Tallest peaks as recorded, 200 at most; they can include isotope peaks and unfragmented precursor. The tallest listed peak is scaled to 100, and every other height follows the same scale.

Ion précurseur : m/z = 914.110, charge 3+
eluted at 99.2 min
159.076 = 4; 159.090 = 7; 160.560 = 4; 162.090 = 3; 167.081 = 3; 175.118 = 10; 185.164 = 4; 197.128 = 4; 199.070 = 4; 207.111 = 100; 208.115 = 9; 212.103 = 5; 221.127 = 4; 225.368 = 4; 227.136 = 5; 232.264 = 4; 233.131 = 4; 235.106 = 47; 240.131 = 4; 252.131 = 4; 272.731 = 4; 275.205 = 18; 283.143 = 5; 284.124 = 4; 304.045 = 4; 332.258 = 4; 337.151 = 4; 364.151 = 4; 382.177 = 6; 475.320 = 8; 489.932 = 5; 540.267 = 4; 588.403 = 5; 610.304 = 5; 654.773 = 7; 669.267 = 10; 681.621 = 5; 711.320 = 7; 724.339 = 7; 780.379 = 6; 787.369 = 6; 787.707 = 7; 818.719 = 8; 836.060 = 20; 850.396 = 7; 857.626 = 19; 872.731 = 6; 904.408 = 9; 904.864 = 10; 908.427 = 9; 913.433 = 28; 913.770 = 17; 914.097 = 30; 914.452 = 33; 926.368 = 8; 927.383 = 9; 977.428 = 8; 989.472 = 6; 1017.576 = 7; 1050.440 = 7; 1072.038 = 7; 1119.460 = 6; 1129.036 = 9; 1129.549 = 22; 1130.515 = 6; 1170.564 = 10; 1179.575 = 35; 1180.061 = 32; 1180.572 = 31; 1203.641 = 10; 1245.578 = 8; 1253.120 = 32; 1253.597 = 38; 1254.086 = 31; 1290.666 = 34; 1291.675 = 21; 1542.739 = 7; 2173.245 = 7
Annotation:
- a2, 207.111
- b2, 235.106
- y20++, 1253.597
- y10, 1290.666
- y19++, 1180.061
- y19++ isotope, 1180.572
- prec+++, 914.097
- y18++, 1129.549
- y10 isotope, 1291.675
- y20+++, 836.060
- y2, 275.205
- b11++, 669.267
- y9, 1203.641
- prec-NH3+++, 908.427
- a2 isotope, 208.115
- y4, 475.320
- y17++, 1072.038
- y8, 1017.576
- imm(W), 159.090
- b3, 382.177
- y5, 588.403
- int FTD, 364.151
Putative IDs:
1. SFFTDDDKQ(deam)DHLSWEWNLSIKK, probability 0.55
2. SFFTDDDKQDHLSWEWNLSIKK via the M+1 peak, probability 0.35
Protein: Rho GDP-dissociation inhibitor 2 (ARHGDIB, P52566)

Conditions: Organism(s): Homo sapiens. Recorded for this sample: material: monocyte culture supernatant (secretome); method: SDS-PAGE in-gel digest, nanoLC-MS/MS Q Exactive HCD, label-free. Proteins were subjected to digestion with trypsin. The fragments were produced by HCD.